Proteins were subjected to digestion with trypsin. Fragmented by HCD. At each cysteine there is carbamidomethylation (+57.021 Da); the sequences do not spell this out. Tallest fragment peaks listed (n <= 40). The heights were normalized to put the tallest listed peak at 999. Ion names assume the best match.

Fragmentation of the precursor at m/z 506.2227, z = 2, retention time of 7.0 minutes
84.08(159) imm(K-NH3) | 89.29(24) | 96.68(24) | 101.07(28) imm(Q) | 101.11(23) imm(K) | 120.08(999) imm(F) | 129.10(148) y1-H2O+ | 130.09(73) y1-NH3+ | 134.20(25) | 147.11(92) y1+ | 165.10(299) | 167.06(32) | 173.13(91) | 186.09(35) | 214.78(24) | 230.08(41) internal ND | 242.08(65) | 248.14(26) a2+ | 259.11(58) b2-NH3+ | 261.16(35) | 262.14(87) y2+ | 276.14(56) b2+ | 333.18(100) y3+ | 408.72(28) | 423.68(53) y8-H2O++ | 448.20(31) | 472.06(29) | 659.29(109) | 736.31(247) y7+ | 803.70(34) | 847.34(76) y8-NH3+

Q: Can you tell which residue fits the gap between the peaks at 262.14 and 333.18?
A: The step is 71.04; alanine (A) has residue mass 71.04 and matches it.

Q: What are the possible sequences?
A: FQSSNDADK
Estimated probability: 99%

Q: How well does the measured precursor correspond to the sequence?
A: m/z calculated: 506.2225. Resulting error: +0.3 ppm.

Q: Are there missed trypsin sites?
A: No missed cleavages.

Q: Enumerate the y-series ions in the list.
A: y1, y2, y3 and y7.